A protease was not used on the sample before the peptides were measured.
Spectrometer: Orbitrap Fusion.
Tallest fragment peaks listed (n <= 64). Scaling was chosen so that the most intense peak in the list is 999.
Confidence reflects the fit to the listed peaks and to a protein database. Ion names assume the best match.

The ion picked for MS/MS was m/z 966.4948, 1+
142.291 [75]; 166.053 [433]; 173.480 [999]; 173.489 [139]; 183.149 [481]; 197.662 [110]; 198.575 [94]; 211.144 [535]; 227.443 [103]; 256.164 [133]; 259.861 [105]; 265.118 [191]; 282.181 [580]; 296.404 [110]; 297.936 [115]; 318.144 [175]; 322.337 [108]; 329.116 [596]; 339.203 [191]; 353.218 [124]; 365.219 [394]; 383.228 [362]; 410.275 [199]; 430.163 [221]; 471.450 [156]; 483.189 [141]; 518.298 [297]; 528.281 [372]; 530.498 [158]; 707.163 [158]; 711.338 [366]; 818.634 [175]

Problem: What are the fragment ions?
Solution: y1 (166.053), y2 (329.116), y3 (430.163), y6 (711.338), b3 (256.164), b4 (353.218), y2-CH4SO (265.118), y4-H2O (483.189), PLA internal (282.181), PLAT internal (383.228)

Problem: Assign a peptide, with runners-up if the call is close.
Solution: GVVPLATYM(ox)
Certainty: high
Alternatives: n/a